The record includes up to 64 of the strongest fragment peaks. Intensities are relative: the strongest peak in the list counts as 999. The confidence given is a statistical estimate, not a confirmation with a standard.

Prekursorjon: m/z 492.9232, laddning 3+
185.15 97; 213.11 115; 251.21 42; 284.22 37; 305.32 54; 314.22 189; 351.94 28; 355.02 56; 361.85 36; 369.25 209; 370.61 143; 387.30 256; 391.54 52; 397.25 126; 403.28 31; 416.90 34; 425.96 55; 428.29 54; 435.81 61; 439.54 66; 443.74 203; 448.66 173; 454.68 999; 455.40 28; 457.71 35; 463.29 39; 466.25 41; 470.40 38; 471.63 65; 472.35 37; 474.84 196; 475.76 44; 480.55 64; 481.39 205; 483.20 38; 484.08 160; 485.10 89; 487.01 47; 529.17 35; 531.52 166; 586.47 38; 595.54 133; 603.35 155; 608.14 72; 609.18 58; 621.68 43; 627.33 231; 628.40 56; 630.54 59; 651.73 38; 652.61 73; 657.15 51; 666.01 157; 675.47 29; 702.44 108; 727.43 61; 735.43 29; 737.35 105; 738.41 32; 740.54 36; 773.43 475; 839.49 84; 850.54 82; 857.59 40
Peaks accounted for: 314.22 = y(3)-18 or y(6)^2, 369.25 = b(7)^2, 370.61 = y(7)^2, 397.25 = y(11)^3, 403.28 = y(4), 454.68 = y(13)^3, 474.84 = y(9)^2, 531.52 = y(10)^2, 595.54 = y(11)^2, 627.33 = y(6), 628.40 = y(6) isotope, 666.01 = b(13)^2, 737.35 = b(7), 738.41 = b(7) isotope, 740.54 = y(7), 850.54 = b(8)
Matches:
1. N[Deamidated]GDKIAHLHSANAK, probability 95%
Matched intensity: 43%
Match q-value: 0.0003
From protein: Uncharacterized protein (NWMN_0774, A0A0H3K7P7)
Observed mass: 1475.748 Da
Order not shown by the fragments: G2-D3, A6-H7, H9-S10, A11-A13

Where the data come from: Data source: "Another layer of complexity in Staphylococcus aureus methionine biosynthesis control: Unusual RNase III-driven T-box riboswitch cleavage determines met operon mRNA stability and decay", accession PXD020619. The sample derives from Staphylococcus aureus subsp. aureus str. Newman. Sample details: strain: Newman; material: cells; medium: chemically defined medium without methionine; treatment: methionine addition after methionine deprivation; dose: 10 mM methionine; time: 240 min after methionine addition; method: Orbitrap Elite, label-free. Protein cleavage by trypsin. The experiment used CID for fragmentation. The fragment scans are low resolution (about ±0.5 m/z).